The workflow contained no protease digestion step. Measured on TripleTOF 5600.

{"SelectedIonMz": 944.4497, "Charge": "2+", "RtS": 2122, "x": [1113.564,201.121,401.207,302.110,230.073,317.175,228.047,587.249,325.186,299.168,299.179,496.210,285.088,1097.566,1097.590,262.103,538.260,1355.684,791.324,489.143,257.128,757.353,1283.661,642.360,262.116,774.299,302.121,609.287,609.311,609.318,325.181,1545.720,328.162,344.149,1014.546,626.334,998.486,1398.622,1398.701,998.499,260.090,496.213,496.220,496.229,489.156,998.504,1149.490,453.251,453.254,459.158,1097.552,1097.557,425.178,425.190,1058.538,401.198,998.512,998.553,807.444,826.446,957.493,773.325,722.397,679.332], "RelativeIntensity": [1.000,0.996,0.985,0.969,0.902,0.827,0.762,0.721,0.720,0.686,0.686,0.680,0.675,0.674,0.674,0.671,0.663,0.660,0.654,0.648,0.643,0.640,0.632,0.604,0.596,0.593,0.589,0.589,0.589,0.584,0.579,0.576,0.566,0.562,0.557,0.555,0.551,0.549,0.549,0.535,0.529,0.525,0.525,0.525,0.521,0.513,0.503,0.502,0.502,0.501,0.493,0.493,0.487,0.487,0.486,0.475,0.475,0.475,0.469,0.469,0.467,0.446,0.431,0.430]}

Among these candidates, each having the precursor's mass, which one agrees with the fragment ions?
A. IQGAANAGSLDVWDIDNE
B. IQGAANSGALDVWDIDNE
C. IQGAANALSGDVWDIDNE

Result: C, IQGAANALSGDVWDIDNE.

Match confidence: 0.99
Fragment matches: 257.128 -> internal QGA; 260.090 -> internal SGD; 262.103 -> y(2); 299.168 -> b(3); 328.162 -> internal QGAA; 344.149 -> internal DID; 538.260 -> b(6)-NH3; 587.249 -> y(5)-H2O; 609.311 -> b(7)-NH3; 626.334 -> b(7); 722.397 -> b(8)-NH3; 773.325 -> y(6)-H2O; 774.299 -> y(6)-NH3; 791.324 -> y(6); 826.446 -> b(9); 998.486 -> b(11); 1097.557 -> b(12); 1149.490 -> y(10); 1283.661 -> b(13); 1398.701 -> b(14)